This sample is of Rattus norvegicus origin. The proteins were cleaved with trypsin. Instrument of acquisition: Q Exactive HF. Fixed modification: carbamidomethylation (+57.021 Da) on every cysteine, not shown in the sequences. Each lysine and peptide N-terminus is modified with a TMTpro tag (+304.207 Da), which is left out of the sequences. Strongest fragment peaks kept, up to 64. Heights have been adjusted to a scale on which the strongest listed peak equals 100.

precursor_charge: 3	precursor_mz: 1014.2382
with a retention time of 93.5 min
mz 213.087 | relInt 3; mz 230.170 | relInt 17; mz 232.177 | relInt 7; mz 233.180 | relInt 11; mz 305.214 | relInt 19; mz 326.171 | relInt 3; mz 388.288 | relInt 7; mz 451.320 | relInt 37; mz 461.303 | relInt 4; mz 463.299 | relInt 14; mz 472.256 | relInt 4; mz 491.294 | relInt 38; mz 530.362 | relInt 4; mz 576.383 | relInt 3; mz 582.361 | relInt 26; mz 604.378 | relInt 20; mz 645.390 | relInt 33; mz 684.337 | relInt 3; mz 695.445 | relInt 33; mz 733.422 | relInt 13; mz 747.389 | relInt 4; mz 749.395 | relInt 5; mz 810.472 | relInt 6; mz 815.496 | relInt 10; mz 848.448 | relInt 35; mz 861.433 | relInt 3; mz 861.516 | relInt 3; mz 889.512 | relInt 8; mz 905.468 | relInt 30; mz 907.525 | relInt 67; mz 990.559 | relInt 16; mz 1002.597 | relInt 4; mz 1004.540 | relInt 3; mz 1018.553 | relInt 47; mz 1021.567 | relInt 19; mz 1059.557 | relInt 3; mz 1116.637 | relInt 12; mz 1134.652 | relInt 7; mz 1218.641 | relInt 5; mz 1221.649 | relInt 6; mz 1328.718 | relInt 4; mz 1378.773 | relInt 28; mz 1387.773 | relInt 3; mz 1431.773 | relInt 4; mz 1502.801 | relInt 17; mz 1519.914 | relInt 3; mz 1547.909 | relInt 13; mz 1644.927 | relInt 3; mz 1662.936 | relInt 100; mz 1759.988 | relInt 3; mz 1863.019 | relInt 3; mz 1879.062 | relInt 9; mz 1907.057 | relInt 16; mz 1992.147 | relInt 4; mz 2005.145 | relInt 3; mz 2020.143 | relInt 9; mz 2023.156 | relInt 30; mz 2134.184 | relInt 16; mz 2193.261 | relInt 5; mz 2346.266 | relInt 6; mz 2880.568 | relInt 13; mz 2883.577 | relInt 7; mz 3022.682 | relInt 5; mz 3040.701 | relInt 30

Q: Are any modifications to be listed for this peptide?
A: No, none to report.

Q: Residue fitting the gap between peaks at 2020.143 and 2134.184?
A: The step is 114.041; asparagine (N) has residue mass 114.043 and matches it.

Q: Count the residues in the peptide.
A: The peptide is 18 residues long.

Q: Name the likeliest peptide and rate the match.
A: WIEDGIPKDPFLNPDLMK
Confidence: very strong, 99%
Not ruled out: none close

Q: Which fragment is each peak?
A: 213.09 int DP, 305.21 whole tag, 326.17 int PDL, 451.32 y1, 463.30 a1, 472.26 int PFLN, 491.29 b1, 530.36 int PK, 576.38 a2, 582.36 y2, 604.38 b2, 645.39 int PKD, 684.34 int PFLNPD, 695.45 y3, 733.42 b3, 810.47 y4, 848.45 b4, 889.51 y5-H2O, 905.47 b5, 907.53 y5, 990.56 a6, 1002.60 int PKDPFL, 1004.54 y6-NH3, 1018.55 b6, 1021.57 y6, 1116.64 y7-H2O, 1134.65 y7, 1378.77 y9, 1519.91 a8, 1547.91 b8, 1644.93 b9-H2O, 1662.94 b9, 1759.99 b10, 1879.06 a11, 1907.06 b11, 1992.15 a12, 2005.15 y12-H2O, 2020.14 b12, 2023.16 y12, 2134.18 b13, 2193.26 y14, 2346.27 b15, 3040.70 p

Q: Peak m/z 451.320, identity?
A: Identity of m/z 451.320: y1 - the last residue (K), charge 1+.